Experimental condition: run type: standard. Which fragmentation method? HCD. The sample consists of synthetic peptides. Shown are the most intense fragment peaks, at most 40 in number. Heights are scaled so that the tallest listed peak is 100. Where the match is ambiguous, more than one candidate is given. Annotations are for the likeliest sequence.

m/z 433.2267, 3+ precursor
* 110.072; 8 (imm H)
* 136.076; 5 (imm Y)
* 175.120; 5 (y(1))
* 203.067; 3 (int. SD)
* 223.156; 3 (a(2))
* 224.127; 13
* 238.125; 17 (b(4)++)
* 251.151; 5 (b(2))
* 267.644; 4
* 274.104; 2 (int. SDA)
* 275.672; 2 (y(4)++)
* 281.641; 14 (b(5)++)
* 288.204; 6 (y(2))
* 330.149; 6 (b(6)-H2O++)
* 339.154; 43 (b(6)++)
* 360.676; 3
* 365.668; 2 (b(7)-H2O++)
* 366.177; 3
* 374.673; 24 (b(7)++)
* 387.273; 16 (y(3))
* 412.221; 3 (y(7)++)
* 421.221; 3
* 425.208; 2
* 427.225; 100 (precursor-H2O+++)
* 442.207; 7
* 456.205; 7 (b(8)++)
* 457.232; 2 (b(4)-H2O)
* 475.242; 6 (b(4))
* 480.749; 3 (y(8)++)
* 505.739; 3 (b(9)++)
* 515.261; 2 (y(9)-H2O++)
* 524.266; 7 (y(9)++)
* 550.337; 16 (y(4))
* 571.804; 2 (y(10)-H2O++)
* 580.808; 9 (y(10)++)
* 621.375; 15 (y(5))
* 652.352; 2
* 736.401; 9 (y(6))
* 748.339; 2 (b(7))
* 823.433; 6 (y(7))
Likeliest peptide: HLSHSDAYVIR (confidence 99%)
Modifications: none
Error: +0.6 ppm
Order not shown by the fragments: none